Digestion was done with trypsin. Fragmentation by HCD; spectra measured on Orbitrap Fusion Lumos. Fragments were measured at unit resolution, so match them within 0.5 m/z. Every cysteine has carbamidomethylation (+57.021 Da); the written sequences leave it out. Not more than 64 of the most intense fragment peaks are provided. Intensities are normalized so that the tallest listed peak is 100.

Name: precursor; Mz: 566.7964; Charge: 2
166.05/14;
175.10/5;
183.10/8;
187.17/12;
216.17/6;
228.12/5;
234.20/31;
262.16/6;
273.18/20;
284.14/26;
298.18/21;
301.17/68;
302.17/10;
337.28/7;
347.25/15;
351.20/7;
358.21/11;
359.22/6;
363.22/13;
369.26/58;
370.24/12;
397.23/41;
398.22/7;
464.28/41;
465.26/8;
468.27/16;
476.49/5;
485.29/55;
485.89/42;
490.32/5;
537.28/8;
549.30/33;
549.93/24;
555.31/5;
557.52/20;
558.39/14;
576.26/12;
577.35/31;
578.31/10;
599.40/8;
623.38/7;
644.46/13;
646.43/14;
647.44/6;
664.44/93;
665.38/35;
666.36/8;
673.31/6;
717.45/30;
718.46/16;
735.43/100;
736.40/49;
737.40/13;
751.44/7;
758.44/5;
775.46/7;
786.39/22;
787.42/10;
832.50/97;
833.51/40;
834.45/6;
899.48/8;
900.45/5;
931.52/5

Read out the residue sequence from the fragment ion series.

The neutral mass of the precursor (m/z 566.7964, 2+) is 1131.578 Da.

The y ladder begins at 19.018 (water plus a proton) and is read from the C-terminus:
y2 234.20: +215.18 = a gap (could be K/Q + S, or N + T, in either order)
y3 347.25: +113.05 = L/I
y5 557.52: +210.27 = a gap (could be L/I + P, in either order)
y6 644.46: +86.94 = S
y7 775.46: +131.00 = M
y8 832.50: +57.04 = G
From the last y ion to the whole peptide (MH+): 300.09 = a gap (could be H + Y, or N + W, in either order)

Stepping through the b ions from the N-terminus, beginning from a proton (1.007):
b2 301.17: +300.16 = a gap (could be H + Y, or N + W, in either order)
b3 358.21: +57.04 = G
b5 576.26: +218.05 = a gap (could be A + F, or A + M(+15.99), or M + S, in either order)
b6 673.31: +97.05 = P
b7 786.39: +113.08 = L/I
b8 899.48: +113.09 = L/I
MH+ minus water minus the last b ion: 215.09 = a gap (could be K/Q + S, or N + T, in either order)

The steps fix [300.16]GMSPLL[215.18], where a mass stands for residues that they leave open. Leu and Ile weigh the same, so both are written L.

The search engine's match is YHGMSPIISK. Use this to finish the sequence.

300.16: YH, 300.122 by calculation
215.18: SK, 215.127 by calculation
Its calculated mass is 1131.575 Da, and the precursor gives 1131.578.

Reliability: firm
Assigned peaks: 216.17 (y2-H2O), 234.20 (y2), 273.18 (a2), 284.14 (b2-NH3), 301.17 (b2), 347.25 (y3), 358.21 (b3), 485.29 (y9 2+), 557.52 (y5), 576.26 (b5), 644.46 (y6), 673.31 (b6), 775.46 (y7), 786.39 (b7), 787.42 (b7 isotope), 832.50 (y8), 833.51 (y8 isotope), 899.48 (b8), 900.45 (b8 isotope)